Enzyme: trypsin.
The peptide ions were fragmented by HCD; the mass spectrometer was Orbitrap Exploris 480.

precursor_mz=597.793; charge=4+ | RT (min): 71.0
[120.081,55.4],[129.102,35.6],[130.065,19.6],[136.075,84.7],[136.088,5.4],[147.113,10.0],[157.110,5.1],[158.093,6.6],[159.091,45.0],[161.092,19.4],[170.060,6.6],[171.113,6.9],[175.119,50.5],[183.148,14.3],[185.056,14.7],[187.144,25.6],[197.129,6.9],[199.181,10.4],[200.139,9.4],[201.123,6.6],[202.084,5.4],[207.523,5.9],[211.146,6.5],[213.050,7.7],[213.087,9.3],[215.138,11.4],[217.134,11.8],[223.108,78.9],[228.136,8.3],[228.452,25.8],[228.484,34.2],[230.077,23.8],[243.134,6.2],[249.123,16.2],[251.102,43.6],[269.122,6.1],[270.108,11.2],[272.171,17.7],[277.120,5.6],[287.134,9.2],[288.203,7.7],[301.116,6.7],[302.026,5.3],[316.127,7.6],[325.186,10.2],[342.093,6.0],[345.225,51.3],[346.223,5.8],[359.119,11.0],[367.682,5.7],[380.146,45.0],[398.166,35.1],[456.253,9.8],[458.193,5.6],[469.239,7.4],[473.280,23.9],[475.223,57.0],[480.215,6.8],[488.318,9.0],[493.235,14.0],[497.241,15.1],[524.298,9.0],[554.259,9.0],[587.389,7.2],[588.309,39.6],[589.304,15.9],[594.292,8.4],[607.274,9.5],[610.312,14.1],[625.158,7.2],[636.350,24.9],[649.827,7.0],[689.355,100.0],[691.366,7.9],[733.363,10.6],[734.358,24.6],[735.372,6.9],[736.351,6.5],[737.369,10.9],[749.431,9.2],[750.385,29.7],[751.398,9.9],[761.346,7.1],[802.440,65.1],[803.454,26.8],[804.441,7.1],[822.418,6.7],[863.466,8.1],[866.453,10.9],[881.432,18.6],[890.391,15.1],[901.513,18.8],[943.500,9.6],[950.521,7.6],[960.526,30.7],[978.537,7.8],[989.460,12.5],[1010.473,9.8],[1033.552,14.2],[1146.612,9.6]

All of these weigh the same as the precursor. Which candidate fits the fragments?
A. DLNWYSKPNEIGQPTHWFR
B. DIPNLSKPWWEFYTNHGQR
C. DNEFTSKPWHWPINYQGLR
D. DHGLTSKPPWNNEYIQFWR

The peptide is DNEFTSKPWHWPINYQGLR (C).

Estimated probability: 0.99
Matched peaks:
- immonium F, 120.08
- immonium Y, 136.08
- y1-H2O, 157.11
- y1-NH3, 158.09
- immonium W, 159.09
- y1, 175.12
- a2, 202.08
- b2-NH3, 213.05
- b2, 230.08
- y2, 288.20
- int. PIN, 325.19
- b3-NH3, 342.09
- y3, 345.23
- b3, 359.12
- y4-NH3, 456.25
- y4, 473.28
- int. PWHW, 607.27
- y5, 636.35
- y6-NH3, 733.36
- y11(2+), 735.37
- y6, 750.39
- y7, 863.47
- y8-NH3, 943.50
- y8, 960.53
- y9, 1146.61